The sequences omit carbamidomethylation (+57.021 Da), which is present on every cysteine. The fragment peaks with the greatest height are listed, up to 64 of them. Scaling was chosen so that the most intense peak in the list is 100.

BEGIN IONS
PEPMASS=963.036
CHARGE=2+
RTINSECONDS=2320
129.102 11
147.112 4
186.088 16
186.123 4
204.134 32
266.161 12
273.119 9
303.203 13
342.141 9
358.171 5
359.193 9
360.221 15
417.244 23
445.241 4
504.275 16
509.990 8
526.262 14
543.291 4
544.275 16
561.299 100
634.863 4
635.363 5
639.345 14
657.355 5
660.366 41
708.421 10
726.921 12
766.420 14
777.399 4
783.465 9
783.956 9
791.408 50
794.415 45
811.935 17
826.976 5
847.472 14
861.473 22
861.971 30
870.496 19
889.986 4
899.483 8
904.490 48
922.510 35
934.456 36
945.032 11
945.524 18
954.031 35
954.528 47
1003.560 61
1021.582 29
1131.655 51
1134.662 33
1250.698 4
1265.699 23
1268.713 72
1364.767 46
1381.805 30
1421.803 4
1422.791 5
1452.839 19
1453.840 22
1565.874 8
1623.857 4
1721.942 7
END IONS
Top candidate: GQSSLALHKVIMVGSGGVGK (confident, 99%)
Modified residues: none
Intensity explained: 89%
Bonds covered: 18 of 19
Organism: Homo sapiens
Order not shown by the fragments: G1-Q2
Interpreted peaks: 129.102 y1-H2O, 147.112 y1, 186.088 b2, 186.123 y2-H2O, 204.134 y2, 266.161 int HK, 273.119 b3, 303.203 y3, 342.141 b4-H2O, 359.193 int SSLA, 360.221 y4, 417.244 y5, 504.275 y6, 526.262 b6-H2O, 543.291 y7-H2O, 544.275 b6, 561.299 y7, 634.863 y13++, 635.363 y13++ isotope, 639.345 b7-H2O, 657.355 b7, 660.366 y8, 726.921 y15++, 766.420 a8, 777.399 b8-NH3, 783.465 y16++, 791.408 y9, 794.415 b8, 811.935 b17++, 826.976 y17++, 861.473 b18++, 861.971 y18-NH3++, 870.496 y18++, 889.986 b19++, 904.490 y10, 922.510 b9, 954.031 parent-H2O++, 954.528 parent-NH3++, 1003.560 y11, 1021.582 b10, 1131.655 y12, 1134.662 b11, 1250.698 y13-H2O, 1265.699 b12, 1268.713 y13, 1364.767 b13, 1381.805 y14, 1421.803 b14, 1452.839 y15, 1453.840 y15 isotope, 1721.942 b18

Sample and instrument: Species sampled: Homo sapiens. The proteins underwent trypsin digestion. Fragmentation mode: HCD.